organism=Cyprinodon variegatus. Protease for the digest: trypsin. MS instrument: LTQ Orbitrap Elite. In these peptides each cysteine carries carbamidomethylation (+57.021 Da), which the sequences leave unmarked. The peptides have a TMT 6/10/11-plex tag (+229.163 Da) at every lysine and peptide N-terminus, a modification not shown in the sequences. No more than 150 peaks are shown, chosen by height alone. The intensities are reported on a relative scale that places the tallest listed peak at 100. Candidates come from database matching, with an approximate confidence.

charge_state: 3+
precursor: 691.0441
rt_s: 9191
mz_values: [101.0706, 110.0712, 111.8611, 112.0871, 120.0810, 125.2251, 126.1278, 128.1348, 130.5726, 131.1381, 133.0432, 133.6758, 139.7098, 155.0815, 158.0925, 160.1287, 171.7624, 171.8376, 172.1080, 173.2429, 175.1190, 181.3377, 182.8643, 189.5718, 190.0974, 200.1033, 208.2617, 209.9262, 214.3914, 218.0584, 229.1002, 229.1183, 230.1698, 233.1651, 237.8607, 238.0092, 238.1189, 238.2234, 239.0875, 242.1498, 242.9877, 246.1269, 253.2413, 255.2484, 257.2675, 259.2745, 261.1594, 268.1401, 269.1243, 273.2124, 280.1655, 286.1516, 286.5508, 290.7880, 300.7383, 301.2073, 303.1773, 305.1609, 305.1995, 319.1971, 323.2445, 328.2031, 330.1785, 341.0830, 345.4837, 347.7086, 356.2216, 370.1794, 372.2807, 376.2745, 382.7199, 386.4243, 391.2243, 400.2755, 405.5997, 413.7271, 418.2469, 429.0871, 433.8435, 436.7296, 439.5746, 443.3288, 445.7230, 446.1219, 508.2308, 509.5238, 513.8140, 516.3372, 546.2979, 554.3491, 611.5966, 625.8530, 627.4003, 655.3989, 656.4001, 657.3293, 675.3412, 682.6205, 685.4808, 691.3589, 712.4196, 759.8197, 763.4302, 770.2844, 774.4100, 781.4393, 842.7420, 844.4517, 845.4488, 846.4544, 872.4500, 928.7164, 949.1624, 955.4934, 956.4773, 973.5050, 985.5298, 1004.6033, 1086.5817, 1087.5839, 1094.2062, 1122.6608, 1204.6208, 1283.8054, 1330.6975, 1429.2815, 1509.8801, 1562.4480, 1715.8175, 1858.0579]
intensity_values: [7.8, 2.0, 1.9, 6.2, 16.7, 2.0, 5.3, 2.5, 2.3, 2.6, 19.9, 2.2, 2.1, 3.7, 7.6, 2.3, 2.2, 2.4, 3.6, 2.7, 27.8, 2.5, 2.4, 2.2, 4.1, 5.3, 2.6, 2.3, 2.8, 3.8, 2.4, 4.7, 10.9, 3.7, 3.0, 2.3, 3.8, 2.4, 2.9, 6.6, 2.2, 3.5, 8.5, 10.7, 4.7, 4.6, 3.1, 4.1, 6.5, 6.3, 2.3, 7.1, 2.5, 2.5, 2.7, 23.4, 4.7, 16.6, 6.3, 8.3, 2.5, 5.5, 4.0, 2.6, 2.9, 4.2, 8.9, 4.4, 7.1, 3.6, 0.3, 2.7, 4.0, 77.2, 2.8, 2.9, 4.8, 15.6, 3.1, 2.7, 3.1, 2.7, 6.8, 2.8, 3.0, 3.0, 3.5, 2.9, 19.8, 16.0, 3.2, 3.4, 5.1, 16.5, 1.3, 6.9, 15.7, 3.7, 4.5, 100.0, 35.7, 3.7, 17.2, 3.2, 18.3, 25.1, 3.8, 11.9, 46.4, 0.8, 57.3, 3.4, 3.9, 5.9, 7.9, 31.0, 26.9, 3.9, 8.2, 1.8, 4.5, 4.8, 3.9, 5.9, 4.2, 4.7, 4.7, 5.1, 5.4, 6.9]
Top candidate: AVPGTGCLLQAVETAAQR
Match probability: 99%
PTMs: only the fixed ones; Theoretical neutral mass: 2070.1095 Da; Matched intensity: 53%; Backbone bonds with an ion: 14 of 17; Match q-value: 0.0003; Protein: Glycerol-3-phosphate phosphatase (A0A3Q2DFU8); Location: 196-213; Taxon: Cyprinodon variegatus; Precursor neutral mass: 2070.110 Da
Explained peaks:
400.2755  b(2)
872.4500  b(7)
845.4488  y(8)
712.4196  b(6)
973.5050  y(9)
175.1190  y(1)
985.5298  b(8)
301.2073  b(1)
133.0432  imm C(cam)
546.2979  y(5)
774.4100  y(7)
655.3989  b(5)
554.3491  b(4)
675.3412  y(6)
844.4517  a(7)
230.1698  whole tag
1086.5817  y(10)
956.4773  y(9)-NH3
101.0706  imm Q
158.0925  y(1)-NH3
286.1516  y(2)-NH3
372.2807  a(2)
657.3293  y(6)-H2O
242.1498  int(LQ)
273.2124  a(1)
112.0871  imm R-NH3
955.4934  y(9)-H2O
200.1033  int(QA)
126.1278  reporter ion
627.4003  a(5)
303.1773  y(2)
229.1183  int(VE)
218.0584  int(GC)
155.0815  int(PG)
172.1080  int(QA-CO)
131.1381  reporter ion
128.1348  reporter ion
1087.5839  y(10) iso1
656.4001  b(5) iso1
846.4544  y(8) iso1